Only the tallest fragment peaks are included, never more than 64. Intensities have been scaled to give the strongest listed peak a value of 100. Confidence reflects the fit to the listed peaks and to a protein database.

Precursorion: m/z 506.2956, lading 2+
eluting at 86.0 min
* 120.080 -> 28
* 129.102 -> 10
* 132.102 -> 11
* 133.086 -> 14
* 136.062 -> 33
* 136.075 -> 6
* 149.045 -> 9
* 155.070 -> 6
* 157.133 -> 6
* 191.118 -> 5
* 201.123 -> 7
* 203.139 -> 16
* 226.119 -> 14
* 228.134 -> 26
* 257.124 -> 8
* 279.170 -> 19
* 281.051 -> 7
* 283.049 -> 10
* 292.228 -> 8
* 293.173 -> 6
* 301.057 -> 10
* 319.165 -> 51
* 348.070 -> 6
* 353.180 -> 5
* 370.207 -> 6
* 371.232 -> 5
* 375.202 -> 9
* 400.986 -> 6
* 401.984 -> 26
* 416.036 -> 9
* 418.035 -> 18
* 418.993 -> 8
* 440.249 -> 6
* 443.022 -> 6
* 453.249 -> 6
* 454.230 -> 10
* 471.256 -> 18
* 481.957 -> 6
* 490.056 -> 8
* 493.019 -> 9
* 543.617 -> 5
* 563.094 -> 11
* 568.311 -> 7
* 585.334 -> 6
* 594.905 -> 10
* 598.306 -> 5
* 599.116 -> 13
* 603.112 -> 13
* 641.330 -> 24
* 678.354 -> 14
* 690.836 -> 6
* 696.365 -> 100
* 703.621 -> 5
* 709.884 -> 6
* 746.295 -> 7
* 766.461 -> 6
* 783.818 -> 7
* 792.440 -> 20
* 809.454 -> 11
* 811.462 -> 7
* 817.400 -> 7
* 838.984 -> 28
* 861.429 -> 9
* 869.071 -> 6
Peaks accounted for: 132.102 [y1 +L], 203.139 [y2 +A], 257.124 [b2 +QQ], 370.207 [b3 +I], 471.256 [b4 +T], 568.311 [b5 +P], 696.365 [b6 +Q], 809.454 [b7 +L], 353.180 [b3-NH3], 453.249 [b4-H2O], 454.230 [b4-NH3], 678.354 [b6-H2O], 440.249 [int(QITP)]
Possible identities:
  QQITPQLAL (confidence 99%)
Modified residues: none
Molecular formula: C45H78N12O14
Theoretical neutral mass: 1010.5760 Da
Precursor error: +0.6 ppm
Share of listed intensity explained: 27%
Backbone bonds with an ion: 7 of 8
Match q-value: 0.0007
Source protein: Transcription initiation factor IIA subunit 2 (GTF2A2, P52657)
Location: 26-34

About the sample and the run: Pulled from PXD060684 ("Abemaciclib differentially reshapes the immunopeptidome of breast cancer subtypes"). Source species: Homo sapiens. The study examines how the CDK4/6 inhibitor abemaciclib remodels the MHC class I immunopeptidome of breast cancer cells. This dataset covers HR+ CAMA-1 cells treated with abemaciclib or DMSO vehicle, with MHC-I associated peptides analysed by label-free LC-MS/MS. MHC-I associated peptides dried, solubilized in 5% ACN/4% formic acid, separated on 25 cm Aurora C18 column with 106-min gradient on Vanquish Neo UHPLC; Orbitrap Ascend, DDA with HCD 27%. These peptides were analyzed without prior protease digestion. The experiment used LTQ FT as its mass spectrometer.